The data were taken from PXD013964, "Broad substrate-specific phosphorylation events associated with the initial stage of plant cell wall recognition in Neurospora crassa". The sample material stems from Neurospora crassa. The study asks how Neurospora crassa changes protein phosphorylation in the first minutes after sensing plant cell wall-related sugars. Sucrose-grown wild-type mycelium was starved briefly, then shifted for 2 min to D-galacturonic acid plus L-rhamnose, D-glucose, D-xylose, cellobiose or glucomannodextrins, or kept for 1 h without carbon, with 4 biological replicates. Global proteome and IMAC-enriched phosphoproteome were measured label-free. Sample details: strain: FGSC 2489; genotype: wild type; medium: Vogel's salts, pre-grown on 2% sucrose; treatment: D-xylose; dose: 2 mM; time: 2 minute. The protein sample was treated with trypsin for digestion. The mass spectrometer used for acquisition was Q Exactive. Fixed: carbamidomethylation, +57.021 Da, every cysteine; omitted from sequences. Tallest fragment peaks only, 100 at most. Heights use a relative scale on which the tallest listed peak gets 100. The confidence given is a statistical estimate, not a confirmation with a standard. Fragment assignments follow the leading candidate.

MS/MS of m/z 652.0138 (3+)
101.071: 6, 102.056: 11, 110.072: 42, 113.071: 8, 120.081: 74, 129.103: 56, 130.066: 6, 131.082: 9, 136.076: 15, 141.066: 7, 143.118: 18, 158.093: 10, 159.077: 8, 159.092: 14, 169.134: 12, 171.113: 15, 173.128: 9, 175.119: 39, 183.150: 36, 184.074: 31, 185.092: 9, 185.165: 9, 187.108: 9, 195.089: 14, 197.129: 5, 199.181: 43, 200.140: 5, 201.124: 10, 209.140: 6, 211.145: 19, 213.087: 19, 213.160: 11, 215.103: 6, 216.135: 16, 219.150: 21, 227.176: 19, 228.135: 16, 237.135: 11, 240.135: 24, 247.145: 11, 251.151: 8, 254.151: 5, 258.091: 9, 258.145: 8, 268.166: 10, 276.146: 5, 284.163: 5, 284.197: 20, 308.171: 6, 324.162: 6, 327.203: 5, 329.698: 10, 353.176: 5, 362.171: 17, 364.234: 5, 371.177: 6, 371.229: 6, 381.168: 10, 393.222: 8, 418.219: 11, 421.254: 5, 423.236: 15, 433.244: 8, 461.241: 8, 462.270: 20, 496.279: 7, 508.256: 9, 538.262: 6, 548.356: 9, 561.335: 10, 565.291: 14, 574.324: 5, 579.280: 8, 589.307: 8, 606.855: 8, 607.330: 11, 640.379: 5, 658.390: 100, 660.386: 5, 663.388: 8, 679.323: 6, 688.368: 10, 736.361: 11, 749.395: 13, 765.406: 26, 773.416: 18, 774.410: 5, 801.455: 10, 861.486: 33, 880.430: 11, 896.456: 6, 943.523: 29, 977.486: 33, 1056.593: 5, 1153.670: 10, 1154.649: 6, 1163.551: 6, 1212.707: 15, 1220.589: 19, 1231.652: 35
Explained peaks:
ion	m/z
y1 +R	175.119
y3 +GW	418.219
y4 +F	565.291
y6 +LS	765.406
y7 +D	880.430
y8 +P	977.486
y9 +W	1163.551
y10 +G	1220.589
y11 2+ +H	679.323
b2 +GT	159.077
b3 +V	258.145
b4 +L	371.229
y1-NH3	158.093
b2-H2O	141.066
b3-H2O	240.135
b10-H2O	1056.593
a2	131.082
internal-IHG	308.171
internal-LIH	364.234
internal-HGW	381.168
internal-LIHG	421.254
imm. H	110.072
imm. F	120.081
imm. W	159.092
Proposed peptides:
1) GTVLLIHGWPDLSFGWR (99%)
Modifications: none
Elemental formula: C94H136N24O22
Calculated monoisotopic mass: 1953.0261 Da
Error: -3.3 ppm
Backbone bonds with an ion: 12 of 16
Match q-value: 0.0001
Taxon: Neurospora crassa
Observed mass: 1953.020 Da
Order not fixed by the main ion series: G1-T2, L12-S13, G15-W16